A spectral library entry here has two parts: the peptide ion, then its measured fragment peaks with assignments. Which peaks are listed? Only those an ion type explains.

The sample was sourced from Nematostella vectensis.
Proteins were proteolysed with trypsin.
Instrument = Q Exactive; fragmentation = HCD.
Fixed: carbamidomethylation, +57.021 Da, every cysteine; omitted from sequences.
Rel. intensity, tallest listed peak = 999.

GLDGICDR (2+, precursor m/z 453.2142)
86.097	552	immonium L/I
88.040	15	immonium D
143.118	999	a2+
171.113	245	b2+
173.057	14	int DG
175.120	140	y1+
201.125	14	int LD-CO
229.118	28	int LD
286.141	63	b3+
290.146	36	y2+
433.151	29	y3-NH3+
450.177	238	y3+
563.263	54	y4+
620.284	313	y5+
717.299	27	y6-H2O+
735.311	378	y6+
Estimated confidence: 99%

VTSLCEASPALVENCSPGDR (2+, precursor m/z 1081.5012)
175.120	66	y1+
270.146	185	b3-H2O+
361.118	93	int CEA
444.222	218	y4+
531.254	77	y5+
761.347	98	b7+
805.333	66	y7+
934.372	224	y8+
1033.449	90	y9+
1314.614	999	y12+
1401.647	395	y13+
1472.693	194	y14+
Estimated confidence: 99%

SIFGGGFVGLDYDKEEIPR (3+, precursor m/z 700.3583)
173.129	999	a2+
175.120	59	y1+
201.124	280	b2+
272.173	147	y2+
319.141	84	int FGGG
385.257	66	y3+
667.838	106	y11++
717.371	116	y12++
847.921	69	y15++
876.437	216	y16++
949.970	196	y17++
1049.533	71	y8+
1164.558	113	y9+
1334.667	214	y11+
Estimated confidence: 99%